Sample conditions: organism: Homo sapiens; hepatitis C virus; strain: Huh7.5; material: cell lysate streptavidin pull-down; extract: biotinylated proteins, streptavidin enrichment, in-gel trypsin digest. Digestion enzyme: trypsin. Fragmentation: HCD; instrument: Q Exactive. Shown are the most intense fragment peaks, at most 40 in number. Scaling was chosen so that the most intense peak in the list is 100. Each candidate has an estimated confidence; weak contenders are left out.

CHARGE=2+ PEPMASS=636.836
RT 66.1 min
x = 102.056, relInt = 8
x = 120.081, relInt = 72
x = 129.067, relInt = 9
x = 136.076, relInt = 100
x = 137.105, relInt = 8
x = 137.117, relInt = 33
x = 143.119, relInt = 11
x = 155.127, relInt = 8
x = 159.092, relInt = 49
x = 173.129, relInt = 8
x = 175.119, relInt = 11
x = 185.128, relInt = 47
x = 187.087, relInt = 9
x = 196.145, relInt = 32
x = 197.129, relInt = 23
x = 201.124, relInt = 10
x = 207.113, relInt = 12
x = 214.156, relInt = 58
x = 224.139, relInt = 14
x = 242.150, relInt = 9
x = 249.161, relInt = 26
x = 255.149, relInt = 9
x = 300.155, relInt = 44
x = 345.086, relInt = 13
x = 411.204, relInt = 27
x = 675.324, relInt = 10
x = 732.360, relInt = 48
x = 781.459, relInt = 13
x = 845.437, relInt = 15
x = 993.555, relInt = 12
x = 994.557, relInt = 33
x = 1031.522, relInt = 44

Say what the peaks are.
y1 185.128, y2 300.155, y5 675.324, y6 732.360, y7 845.437, y8 1031.522, b2 242.150, b2-H2O 224.139, b3-NH3 411.204, a2 214.156, imm. F 120.081, imm. W 159.092

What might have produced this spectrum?
QIWLGLFDDR(+10)
Confidence: 99%